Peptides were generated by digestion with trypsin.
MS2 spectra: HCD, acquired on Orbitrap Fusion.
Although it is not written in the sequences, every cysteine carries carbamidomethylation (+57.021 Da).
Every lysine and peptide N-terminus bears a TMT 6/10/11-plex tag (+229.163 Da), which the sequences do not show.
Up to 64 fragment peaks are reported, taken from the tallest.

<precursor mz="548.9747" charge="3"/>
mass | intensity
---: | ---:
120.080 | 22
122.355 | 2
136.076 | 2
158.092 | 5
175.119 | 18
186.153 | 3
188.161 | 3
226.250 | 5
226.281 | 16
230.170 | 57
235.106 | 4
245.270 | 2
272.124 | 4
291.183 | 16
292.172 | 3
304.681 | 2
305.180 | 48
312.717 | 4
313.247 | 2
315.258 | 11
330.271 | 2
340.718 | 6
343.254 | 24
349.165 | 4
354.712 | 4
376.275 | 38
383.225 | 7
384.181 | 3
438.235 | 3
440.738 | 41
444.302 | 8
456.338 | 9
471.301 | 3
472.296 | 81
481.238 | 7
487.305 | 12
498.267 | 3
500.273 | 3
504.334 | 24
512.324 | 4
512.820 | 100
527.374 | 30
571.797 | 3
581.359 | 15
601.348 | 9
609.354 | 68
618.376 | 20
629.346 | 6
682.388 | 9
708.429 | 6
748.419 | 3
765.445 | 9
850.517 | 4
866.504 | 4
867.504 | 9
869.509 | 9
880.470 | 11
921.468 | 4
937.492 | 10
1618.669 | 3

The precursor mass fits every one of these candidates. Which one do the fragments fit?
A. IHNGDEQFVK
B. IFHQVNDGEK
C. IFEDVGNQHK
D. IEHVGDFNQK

D
Matched b and y ion counts: 2 for A, 2 for B, 2 for C and 14 for D.

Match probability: 99%
Peak labels: 120.080 imm F, 230.170 whole tag, 272.124 int(VGD), 305.180 b3 2+, 315.258 a1, 343.254 b1, 354.712 b4 2+, 376.275 y1, 383.225 b5 2+, 440.738 b6 2+, 444.302 a2, 472.296 b2, 487.305 y2-NH3, 504.334 y2, 581.359 a3, 601.348 y3-NH3, 609.354 b3, 618.376 y3, 708.429 b4, 748.419 y4-NH3, 765.445 b5, 880.470 b6, 937.492 y6